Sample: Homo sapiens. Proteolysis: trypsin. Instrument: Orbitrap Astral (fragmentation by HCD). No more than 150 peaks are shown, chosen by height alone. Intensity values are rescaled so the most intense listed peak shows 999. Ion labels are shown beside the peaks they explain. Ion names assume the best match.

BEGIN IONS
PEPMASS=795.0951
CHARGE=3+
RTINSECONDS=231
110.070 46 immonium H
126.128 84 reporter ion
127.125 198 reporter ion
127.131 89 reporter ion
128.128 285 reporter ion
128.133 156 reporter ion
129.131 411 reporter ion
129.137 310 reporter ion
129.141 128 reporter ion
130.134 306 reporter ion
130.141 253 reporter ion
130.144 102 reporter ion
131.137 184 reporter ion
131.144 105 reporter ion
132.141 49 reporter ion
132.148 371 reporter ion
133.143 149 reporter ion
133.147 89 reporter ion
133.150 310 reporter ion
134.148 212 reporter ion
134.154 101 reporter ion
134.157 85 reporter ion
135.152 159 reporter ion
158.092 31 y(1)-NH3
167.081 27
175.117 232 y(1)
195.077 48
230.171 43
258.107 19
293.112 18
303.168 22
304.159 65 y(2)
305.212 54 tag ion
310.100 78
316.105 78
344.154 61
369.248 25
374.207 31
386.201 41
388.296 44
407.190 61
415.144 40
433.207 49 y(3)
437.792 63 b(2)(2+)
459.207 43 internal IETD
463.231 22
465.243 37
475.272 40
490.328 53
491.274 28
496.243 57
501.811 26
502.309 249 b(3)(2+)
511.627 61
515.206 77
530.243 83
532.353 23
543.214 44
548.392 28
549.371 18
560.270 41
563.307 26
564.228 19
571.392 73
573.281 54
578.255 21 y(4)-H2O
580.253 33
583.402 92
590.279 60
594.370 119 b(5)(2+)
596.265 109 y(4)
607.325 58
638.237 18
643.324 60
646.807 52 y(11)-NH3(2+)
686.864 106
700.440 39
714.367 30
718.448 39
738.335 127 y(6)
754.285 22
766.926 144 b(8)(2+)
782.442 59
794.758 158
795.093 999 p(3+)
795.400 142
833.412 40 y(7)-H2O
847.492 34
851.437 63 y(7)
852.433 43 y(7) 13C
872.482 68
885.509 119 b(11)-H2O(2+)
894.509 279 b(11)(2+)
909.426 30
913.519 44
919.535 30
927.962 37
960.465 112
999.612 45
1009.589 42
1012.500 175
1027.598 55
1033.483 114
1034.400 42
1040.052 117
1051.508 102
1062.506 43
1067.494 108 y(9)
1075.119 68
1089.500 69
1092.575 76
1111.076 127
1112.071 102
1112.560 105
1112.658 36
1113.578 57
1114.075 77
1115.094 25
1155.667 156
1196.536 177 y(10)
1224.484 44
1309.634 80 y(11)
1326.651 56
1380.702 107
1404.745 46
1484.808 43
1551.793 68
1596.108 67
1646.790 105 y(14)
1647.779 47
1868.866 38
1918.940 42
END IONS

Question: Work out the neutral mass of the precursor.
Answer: Take the m/z, subtract 1.00728, multiply what remains by 3, and you get 2382.263 Da.

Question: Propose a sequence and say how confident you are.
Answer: (+304.21)-K(+304.21)HEAIETDIAAYEER - 0.99

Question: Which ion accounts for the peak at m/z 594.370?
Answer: At m/z 594.370 the ion is b(5)(2+), which denotes the first 5 residues (KHEAI), charge 2+.